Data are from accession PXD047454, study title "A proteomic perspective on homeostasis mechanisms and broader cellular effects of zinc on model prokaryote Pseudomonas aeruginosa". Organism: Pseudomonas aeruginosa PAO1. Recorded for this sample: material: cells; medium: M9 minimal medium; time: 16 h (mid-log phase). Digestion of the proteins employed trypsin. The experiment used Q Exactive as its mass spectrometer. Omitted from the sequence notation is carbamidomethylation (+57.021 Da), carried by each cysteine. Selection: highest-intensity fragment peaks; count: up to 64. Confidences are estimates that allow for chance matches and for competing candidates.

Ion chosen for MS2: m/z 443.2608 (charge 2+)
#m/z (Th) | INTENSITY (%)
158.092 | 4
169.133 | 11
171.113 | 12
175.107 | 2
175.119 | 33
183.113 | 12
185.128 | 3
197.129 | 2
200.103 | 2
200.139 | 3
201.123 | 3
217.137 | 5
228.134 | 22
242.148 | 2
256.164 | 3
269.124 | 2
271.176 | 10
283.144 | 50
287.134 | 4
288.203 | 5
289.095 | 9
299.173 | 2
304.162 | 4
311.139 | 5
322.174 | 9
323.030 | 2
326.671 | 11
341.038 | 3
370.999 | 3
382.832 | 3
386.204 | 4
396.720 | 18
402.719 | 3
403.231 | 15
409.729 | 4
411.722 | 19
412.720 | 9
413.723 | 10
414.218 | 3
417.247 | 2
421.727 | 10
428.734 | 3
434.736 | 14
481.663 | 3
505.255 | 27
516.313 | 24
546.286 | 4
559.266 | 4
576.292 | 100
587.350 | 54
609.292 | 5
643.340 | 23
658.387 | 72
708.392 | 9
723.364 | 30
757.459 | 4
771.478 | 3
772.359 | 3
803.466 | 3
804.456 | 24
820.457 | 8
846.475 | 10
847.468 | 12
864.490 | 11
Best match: GAVAALVER
Probability correct: 0.99
Could also be: nothing close
Modifications: none
Error: -1.0 ppm
Cleavages seen: 7 of 8
Peak assignments:
158.092 y1-NH3
175.119 y1
200.139 a3
228.134 b3
242.148 internal AVA
256.164 internal AAL
271.176 a4
287.134 y2-NH3
299.173 b4
304.162 y2
386.204 y3-NH3
403.231 y3
516.313 y4
587.350 y5
658.387 y6
757.459 y7